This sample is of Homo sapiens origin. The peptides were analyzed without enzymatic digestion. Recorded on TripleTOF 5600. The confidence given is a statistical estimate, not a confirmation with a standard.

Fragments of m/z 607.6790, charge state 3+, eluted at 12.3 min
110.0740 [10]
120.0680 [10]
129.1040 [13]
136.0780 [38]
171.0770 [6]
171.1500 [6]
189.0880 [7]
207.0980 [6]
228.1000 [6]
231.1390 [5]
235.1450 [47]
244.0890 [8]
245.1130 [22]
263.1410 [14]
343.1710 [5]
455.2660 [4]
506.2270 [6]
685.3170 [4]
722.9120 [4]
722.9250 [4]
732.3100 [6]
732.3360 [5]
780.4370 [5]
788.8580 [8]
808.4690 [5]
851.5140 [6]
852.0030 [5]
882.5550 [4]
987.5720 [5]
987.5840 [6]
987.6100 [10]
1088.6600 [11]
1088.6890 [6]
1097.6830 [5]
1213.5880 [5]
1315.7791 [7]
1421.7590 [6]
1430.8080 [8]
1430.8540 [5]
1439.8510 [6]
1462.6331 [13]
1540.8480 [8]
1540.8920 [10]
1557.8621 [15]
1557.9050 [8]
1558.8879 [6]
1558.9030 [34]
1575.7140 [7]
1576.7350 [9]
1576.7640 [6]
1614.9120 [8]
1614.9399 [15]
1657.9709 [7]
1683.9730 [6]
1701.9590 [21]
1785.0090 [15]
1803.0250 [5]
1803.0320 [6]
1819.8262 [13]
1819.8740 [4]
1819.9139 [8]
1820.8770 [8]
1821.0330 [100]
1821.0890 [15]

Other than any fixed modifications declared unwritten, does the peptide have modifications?
No reportable modification.

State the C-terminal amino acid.
T (threonine).

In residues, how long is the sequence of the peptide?
Number of residues: 17.

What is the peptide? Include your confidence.
YVQDVKTGKVRAVIGST
Assignment confidence: high

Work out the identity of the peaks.
207.0980 (y2), 987.5840 (y10), 1088.6600 (y11), 1430.8540 (y14), 1558.8879 (y15), 1657.9709 (y16), 263.1410 (b2), 506.2270 (b4), 722.9120 (b13++), 1557.9050 (b14), 1614.9399 (b15), 1701.9590 (b16), 189.0880 (y2-H2O), 1540.8920 (b14-NH3), 1683.9730 (b16-H2O), 235.1450 (a2), 1821.0330 (precursor), 136.0780 (imm Y)

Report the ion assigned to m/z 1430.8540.
The peak at m/z 1430.8540 is y14: the last 14 residues (DVKTGKVRAVIGST), charge 1+.

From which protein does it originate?
Major vault protein (MVP, Q14764), residues 389 to 405.

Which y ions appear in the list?
y2, y10, y11, y14, y15 and y16.

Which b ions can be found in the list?
b2, b4, b13, b14, b15 and b16.